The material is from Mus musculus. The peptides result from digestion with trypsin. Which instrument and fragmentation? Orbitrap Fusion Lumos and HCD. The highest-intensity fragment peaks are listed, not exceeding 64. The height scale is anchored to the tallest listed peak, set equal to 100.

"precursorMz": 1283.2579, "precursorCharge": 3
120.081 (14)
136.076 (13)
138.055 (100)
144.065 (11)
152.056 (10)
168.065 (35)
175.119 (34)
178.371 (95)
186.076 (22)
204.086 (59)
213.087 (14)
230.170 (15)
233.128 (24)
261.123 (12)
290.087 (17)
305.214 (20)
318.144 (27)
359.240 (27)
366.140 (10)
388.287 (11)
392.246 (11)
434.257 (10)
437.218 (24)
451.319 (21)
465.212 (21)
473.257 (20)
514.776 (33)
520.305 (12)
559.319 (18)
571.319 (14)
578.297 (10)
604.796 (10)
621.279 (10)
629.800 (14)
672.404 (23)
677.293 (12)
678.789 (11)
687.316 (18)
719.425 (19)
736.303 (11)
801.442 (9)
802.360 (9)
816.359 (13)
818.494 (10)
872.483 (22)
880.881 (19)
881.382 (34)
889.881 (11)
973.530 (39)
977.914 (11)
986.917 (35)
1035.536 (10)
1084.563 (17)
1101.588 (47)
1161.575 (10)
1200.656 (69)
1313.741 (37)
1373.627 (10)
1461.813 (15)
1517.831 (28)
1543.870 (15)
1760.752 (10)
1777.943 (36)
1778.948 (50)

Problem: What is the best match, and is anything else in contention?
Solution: (tmtpro)-SQGPRDT(ph)DDDEEEPDPYGFIVQTAEIAEIAR 99%

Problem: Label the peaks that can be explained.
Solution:
1200.656  y11+
1778.948  y16+ isotope
1101.588  y10+
973.530  y9+
1313.741  y12+
1777.943  y16+
986.917  b15-H3PO4++
175.119  y1+
881.382  b13-H3PO4++ isotope
514.776  b7-H3PO4++
1517.831  y14+
359.240  y3+
318.144  int PYG
233.128  int PY-CO
672.404  y6+
872.483  y8+
465.212  int PYGF
305.214  whole tag
473.257  b6++
880.881  b13-H3PO4++
559.319  y5+
687.316  b10-H3PO4++
1084.563  y10-NH3+
213.087  int PD
120.081  F immonium
629.800  b9-H3PO4++
816.359  b12-H3PO4++
136.076  Y immonium
261.123  int PY
677.293  int PDPYGF
520.305  b2+
392.246  b1+
736.303  b10++
678.789  b9++
1760.752  b13-H3PO4+
621.279  b8++
578.297  int PYGFI
1373.627  b10-H3PO4+
801.442  y7+

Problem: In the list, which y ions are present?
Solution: y1, y3, y5, y6, y7, y8, y9, y10, y11, y12, y14 and y16.